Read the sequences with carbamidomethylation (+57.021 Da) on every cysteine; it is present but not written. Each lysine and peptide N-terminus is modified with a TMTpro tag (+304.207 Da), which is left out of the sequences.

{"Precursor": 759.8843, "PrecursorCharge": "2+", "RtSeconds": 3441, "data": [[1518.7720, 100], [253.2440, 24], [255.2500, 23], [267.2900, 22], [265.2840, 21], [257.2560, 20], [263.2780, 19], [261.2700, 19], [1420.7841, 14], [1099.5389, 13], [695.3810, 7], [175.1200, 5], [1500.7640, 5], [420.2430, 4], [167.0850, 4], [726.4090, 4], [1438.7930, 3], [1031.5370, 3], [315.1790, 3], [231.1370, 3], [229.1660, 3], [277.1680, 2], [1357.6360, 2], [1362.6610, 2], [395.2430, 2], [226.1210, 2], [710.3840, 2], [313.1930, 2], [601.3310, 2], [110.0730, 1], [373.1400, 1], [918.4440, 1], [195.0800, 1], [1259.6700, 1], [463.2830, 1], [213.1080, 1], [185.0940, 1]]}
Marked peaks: 175.1200 is y1 | 420.2430 is b1 | 601.3310 is y5 | 918.4440 is b6 | 1031.5370 is b7 | 1099.5389 is y10 | 1518.7720 is p
Potential peptides: {"DPQSGELPSER": "65%"}
Observed mass: 1517.754 Da

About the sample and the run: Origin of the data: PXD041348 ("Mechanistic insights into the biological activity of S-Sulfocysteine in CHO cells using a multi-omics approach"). The sample was prepared from Cricetulus griseus. Conditions of this sample: run type: fraction series; strain: CHO-K1 GS; material: cells; extract: tryptic peptides, high pH reversed-phase fraction; fraction: fraction 1. Peptides were generated by digestion with trypsin. Acquisition was done on timsTOF Pro.